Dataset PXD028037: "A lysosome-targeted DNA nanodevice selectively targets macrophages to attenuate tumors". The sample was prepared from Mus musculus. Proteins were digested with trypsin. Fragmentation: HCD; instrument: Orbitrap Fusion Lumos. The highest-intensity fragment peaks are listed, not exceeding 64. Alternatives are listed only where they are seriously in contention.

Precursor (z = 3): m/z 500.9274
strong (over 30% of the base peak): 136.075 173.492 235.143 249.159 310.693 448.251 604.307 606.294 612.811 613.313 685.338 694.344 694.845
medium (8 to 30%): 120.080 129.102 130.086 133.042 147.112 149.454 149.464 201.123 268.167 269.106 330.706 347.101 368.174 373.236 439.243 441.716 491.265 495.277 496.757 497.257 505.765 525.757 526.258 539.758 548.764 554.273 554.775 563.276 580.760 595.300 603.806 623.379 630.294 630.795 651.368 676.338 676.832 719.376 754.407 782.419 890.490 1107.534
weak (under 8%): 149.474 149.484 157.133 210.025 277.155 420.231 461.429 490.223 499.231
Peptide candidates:
#1 MHVLLGMLDAC(+57.02)IK	0.99
Modified residues: carbamidomethylation on C11
Molecular formula: C65H113N17O17S3
Monoisotopic mass: 1499.7662 Da
Mass error: -3.9 ppm
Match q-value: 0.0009
Neutral mass: 1499.760 Da
Order taken from the database: M1-H2, L4-G6, C11-I12
Peak annotations: y1-H2O (129.102), y1-NH3 (130.086), Imm-C(cam) (133.042), y1 (147.112), b2 (269.106), b3 (368.174), y3 (420.231), b8-H2O++ (439.243), b8++ (448.251), y4 (491.265), b9-H2O++ (496.757), b9++ (505.765), y5 (606.294), b6 (651.368), y6 (719.376), b7 (782.419)